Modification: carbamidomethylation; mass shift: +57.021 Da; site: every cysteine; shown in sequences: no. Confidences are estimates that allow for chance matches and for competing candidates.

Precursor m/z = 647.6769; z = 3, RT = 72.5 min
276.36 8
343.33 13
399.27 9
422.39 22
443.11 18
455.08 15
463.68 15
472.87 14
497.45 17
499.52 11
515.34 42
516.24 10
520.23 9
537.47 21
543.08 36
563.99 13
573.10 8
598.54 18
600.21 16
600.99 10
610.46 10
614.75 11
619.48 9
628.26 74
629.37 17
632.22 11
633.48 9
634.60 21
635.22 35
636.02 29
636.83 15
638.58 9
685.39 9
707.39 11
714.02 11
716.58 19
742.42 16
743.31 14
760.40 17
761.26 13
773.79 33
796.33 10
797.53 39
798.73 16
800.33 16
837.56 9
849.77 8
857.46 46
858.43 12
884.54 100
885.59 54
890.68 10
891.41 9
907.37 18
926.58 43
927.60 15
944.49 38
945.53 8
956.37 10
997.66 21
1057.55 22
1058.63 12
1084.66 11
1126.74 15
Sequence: RADATINDSLSFLDFKK, probability 99%
Mods: none
Formula: C86H137N23O28
Mass error: +4.4 ppm
Bond coverage: 10 of 16
Neutral mass: 1940.009 Da
Order taken from the database: R1-D3, A4-T5, F12-L13, F15-K17
Marked peaks:
  343.33 b3
  399.27 y6^2+
  422.39 y3
  472.87 b9^2+
  499.52 y8^2+
  515.34 b5
  516.24 b5 isotope
  537.47 y4
  543.08 y9^2+
  563.99 b11-H2O^2+
  573.10 b11^2+
  628.26 b6
  629.37 b6 isotope
  714.02 y12^2+
  742.42 b7
  760.40 b14^2+
  797.53 y6
  798.73 y6 isotope
  800.33 y14^2+
  857.46 b8 or y15^2+
  884.54 y7
  885.59 y7 isotope
  944.49 b9
  945.53 b9 isotope
  997.66 y8
  1057.55 b10
  1058.63 b10 isotope
  1084.66 y9

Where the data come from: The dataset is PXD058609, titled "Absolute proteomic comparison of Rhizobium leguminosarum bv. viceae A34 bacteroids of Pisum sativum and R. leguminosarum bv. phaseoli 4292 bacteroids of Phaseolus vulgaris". Bacteroid proteomes of near isogenic Rhizobium leguminosarum strains were compared between pea nodules (bv. viciae A34) and common bean nodules (bv. phaseoli 4292). Absolute protein abundance was measured with a Hi3 spike-in standard, using three biological replicates each run three times. Bacteroids purified from nodules, proteins acetone-precipitated, reduced, alkylated, digested with trypsin/Lys-C, spiked with Hi3 Phos B standard; nanoACQUITY UPLC 100 min gradient, LTQ-Orbitrap. Experimental condition: material: root nodule bacteroids. Digestion enzyme: trypsin. The instrument in this experiment was LTQ Orbitrap; ions were fragmented by CID. Low-resolution MS/MS; allow 0.5 m/z on fragment masses.